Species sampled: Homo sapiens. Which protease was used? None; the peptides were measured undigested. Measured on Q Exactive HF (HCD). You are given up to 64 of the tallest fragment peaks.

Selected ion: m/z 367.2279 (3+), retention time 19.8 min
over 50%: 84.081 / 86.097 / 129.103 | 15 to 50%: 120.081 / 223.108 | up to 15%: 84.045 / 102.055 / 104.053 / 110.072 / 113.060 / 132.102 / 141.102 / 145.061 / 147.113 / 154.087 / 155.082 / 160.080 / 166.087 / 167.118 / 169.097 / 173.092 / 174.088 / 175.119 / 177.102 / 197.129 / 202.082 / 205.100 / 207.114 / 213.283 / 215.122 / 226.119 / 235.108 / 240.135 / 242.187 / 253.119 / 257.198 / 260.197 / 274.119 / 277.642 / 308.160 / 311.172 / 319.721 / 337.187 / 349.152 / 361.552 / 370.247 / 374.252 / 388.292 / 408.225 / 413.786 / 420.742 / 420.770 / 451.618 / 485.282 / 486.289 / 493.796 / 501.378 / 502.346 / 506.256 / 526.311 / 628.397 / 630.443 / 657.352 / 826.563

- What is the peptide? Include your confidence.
  KMTTHLKKL
Est. probability: 0.99
Other candidates: none close

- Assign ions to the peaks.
  84.081 immonium K-NH3, 86.097 immonium L/I, 104.053 immonium M, 110.072 immonium H, 132.102 y1, 223.108 b4-NH3(2+), 242.187 y2-H2O, 260.197 y2, 319.721 y5(2+), 361.552 prec-NH3(3+), 370.247 y6(2+), 388.292 y3, 420.742 b7(2+), 420.770 y7(2+), 486.289 y8(2+), 501.378 y4

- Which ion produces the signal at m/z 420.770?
  mz=420.770; ion=y7(2+); description=the last 7 residues (TTHLKKL), charge 2+

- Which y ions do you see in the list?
  y1, y2, y3, y4, y5, y6, y7 and y8.